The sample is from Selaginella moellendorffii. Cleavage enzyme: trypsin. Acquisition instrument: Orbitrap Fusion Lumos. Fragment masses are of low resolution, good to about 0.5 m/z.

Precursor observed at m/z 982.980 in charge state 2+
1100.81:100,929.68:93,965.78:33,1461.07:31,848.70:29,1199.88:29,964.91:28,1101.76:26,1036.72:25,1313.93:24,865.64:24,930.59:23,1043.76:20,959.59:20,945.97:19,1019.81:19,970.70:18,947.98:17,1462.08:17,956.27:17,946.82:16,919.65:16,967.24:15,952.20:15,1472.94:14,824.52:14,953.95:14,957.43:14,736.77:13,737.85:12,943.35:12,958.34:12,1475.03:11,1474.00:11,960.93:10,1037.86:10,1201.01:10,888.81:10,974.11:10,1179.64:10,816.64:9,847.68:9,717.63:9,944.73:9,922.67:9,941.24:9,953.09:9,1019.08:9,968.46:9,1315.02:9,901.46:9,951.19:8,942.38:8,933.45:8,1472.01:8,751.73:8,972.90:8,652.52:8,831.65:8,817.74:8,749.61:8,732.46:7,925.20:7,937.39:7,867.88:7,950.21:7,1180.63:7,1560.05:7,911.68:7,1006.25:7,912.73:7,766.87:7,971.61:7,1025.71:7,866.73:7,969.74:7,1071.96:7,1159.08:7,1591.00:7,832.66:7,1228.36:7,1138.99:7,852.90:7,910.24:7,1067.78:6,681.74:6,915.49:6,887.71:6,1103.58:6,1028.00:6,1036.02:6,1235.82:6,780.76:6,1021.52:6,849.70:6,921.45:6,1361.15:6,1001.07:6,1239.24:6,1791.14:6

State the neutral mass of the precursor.
It is 1963.945 Da, since (m/z − 1.00728) × 2 gives that value.

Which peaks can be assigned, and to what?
{"y(6)": 717.63, "y(7)": 832.66, "y(8)": 929.68, "y(9)": 1043.76, "y(10)": 1100.81, "y(11)": 1199.88, "y(12)": 1313.93, "y(13)": 1461.07, "y(14)": 1560.05, "y(14)++": 780.76, "b(6)": 652.52, "b(8)": 865.64, "b(9)": 922.67, "b(10)": 1036.72, "b(15)": 1591.00, "b(17)": 1791.14, "y(8)-H2O": 911.68, "y(9)-H2O": 1025.71, "b(7)-NH3": 749.61, "b(8)-H2O": 847.68, "b(8)-NH3": 848.70, "precursor-H2O++": 974.11, "b(8)-NH3 isotope": 849.70, "b(8) isotope": 866.73, "y(8) isotope": 930.59, "b(10) isotope": 1037.86, "y(10) isotope": 1101.76, "y(11) isotope": 1201.01, "y(12) isotope": 1315.02, "y(13) isotope": 1462.08}

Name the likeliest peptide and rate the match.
{"ANGYVFNVGNPDNEVTVR": "near certain"}

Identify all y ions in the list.
y6, y7, y8, y9, y10, y11, y12, y13 and y14.